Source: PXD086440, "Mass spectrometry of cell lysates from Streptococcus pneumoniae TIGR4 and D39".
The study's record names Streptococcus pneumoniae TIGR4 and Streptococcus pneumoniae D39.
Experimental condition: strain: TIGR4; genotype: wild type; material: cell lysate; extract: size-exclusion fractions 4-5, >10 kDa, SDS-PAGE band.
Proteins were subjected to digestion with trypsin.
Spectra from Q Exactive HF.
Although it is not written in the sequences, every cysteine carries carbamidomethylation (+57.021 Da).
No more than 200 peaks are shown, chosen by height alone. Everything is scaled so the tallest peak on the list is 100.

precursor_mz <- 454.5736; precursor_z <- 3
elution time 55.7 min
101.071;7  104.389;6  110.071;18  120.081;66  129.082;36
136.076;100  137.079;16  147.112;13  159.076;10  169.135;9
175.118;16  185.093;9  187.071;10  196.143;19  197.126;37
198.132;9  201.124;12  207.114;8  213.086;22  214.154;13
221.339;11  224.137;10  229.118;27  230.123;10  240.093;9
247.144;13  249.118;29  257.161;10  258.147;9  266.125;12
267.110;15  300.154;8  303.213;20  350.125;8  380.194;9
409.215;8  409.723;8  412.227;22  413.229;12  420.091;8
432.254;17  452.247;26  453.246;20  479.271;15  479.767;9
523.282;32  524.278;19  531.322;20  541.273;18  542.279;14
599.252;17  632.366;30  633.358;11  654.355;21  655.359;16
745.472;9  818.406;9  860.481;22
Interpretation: QEFPDLTVEKR (0.99)
Modified residues: none
Elemental formula: C60H96N16O20
Precursor mass error: +0.2 ppm
Bond coverage: 7 of 10
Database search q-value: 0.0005
From protein: S1 RNA binding domain (SPD_0802, A0A0H2ZMZ1)
Location: 414-424
Measured neutral mass: 1360.699 Da
Order not fixed by the main ion series: Q1-F3, D5-L6
Labelled peaks: a_1+ = 101.071; imm F = 120.081; y_1+ = 175.118; b_2-H2O+ = 240.093; y_4-H2O++ = 257.161; y_2+ = 303.213; y_3+ = 432.254; y_8++ = 479.271; y_4+ = 531.322; y_5+ = 632.366; y_7+ = 860.481